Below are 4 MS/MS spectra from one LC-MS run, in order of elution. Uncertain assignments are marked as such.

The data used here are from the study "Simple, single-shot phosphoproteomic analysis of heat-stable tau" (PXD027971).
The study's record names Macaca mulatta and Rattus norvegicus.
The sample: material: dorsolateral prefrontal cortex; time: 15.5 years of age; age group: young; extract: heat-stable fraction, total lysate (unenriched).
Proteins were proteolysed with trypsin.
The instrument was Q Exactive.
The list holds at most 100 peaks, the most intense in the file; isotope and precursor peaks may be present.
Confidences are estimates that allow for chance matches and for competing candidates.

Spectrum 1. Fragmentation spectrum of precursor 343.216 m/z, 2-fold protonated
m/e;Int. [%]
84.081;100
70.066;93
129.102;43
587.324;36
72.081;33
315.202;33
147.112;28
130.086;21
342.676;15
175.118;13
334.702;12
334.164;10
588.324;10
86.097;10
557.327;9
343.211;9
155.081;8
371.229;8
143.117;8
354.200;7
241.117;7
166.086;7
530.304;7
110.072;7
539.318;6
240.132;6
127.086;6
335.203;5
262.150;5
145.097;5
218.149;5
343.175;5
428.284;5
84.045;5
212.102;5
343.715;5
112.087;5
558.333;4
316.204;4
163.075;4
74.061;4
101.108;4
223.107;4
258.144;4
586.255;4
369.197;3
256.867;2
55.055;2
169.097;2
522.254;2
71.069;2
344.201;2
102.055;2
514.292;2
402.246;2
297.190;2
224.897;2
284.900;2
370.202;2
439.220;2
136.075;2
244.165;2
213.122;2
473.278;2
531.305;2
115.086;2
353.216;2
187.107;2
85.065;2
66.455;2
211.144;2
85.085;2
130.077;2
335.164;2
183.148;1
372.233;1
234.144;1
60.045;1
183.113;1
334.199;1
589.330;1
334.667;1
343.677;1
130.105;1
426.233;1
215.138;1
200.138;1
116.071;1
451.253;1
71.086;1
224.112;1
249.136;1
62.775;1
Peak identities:
147.112,y1
218.149,y2
315.202,y3
428.284,y4
258.144,b3
371.229,b4
539.318,b6
129.102,y1-18
130.086,y1-17
200.138,y2-18
297.190,y3-18
240.132,b3-18
353.216,b4-18
334.702,p-17(2+)
60.045,imm. S
70.066,imm. P
84.081,imm. K-17
86.097,imm. L/I
101.108,imm. K
71.069,imm. P 13C
85.085,imm. K-17 13C
130.105,y1-18 13C
316.204,y3 13C
335.203,p-17(2+) 13C
372.233,b4 13C
Likeliest peptide: GSLLPAK
How sure: 25%
Close rivals: none close

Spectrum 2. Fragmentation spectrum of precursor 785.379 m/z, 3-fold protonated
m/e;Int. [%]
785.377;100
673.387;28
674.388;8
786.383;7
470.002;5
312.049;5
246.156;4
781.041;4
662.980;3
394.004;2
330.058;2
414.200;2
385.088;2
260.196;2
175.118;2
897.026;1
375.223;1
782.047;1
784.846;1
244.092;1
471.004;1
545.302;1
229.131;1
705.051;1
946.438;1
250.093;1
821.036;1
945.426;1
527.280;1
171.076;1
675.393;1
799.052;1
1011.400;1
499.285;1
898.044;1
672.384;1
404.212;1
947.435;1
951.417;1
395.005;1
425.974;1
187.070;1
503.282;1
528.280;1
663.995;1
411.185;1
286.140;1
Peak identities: none
Likeliest peptide: unassigned

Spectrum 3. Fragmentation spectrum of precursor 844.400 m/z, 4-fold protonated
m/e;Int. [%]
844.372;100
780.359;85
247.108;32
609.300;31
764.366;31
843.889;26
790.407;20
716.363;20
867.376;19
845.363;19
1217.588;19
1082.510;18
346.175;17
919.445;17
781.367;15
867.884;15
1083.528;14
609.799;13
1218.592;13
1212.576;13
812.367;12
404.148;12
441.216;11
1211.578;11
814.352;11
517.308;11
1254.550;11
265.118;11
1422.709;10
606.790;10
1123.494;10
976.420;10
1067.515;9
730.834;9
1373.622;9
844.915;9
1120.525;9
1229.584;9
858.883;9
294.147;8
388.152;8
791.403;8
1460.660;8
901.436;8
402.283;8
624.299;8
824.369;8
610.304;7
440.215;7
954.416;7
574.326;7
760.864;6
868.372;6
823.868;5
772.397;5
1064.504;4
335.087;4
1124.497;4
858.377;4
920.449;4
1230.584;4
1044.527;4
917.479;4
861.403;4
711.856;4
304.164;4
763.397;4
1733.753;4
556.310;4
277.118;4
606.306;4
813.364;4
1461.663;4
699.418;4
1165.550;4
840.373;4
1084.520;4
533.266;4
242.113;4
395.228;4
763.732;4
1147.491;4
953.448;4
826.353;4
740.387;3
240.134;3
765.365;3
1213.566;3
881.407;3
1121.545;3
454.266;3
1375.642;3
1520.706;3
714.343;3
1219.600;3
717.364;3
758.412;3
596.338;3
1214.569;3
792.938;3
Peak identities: none
Likeliest peptide: unidentified
Seems to contain ions of: YTVPLPSPVQDSENLSGESGSFYEGTDDKVR (4+), giving b2 265.118, y3 402.283, y4 517.308, b5 574.326, b7 758.412, y7 790.407, y8 919.445, y9 1082.510, y10 1229.584, y13 1460.660, y16 1733.753

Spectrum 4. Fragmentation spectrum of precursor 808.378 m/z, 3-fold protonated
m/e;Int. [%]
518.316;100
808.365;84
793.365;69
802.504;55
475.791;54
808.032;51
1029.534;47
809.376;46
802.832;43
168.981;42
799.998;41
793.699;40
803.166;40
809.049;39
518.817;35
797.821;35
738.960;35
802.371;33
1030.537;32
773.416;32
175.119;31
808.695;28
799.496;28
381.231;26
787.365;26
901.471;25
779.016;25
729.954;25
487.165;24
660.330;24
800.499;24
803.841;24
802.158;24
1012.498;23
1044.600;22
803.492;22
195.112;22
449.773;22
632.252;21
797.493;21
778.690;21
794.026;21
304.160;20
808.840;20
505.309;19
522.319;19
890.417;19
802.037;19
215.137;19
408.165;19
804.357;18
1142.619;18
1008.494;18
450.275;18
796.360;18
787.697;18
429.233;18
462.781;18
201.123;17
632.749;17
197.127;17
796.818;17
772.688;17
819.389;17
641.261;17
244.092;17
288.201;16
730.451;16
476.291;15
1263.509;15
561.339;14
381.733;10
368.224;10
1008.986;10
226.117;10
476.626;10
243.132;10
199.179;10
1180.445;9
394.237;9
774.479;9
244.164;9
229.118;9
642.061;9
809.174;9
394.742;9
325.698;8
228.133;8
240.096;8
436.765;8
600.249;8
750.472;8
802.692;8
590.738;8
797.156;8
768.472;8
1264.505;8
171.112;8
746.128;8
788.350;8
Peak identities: none
Likeliest peptide: no reliable match